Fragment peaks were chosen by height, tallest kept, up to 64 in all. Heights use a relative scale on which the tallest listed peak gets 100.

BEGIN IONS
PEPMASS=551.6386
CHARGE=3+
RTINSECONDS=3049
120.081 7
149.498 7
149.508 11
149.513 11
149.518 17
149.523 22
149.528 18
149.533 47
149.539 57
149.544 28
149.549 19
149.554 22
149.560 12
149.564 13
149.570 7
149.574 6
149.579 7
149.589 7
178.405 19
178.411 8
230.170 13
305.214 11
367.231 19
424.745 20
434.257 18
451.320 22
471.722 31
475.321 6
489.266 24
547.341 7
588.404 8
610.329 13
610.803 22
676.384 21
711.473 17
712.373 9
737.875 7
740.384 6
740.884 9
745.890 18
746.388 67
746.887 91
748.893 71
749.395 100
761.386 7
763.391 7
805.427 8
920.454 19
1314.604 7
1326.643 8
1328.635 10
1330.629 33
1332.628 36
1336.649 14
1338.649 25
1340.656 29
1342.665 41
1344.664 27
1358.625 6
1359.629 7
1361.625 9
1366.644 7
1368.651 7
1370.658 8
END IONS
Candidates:
1. (tmtpro)-ELEEDFIK(tmtpro) and a sodium ion in place of a proton (+21.982 Da), position not fixed by the fragments: 0.40
Measured neutral mass: 1651.894 Da
Annotated peaks: 120.081 imm F | 305.214 intact tag | 424.745 y4^2 | 434.257 b1 | 451.320 y1 | 489.266 y5^2 | 547.341 b2 | 610.329 y7^2 | 676.384 b3 | 711.473 y3 | 805.427 b4

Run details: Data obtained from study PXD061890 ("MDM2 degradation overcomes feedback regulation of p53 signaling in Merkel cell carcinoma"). Species of origin: Homo sapiens. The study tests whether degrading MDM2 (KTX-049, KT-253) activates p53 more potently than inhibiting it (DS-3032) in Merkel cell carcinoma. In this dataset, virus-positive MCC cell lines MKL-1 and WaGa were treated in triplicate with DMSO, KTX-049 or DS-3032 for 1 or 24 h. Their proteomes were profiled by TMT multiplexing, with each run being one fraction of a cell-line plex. Proteolysis: trypsin. MS/MS on Orbitrap Fusion Lumos, fragmentation by HCD.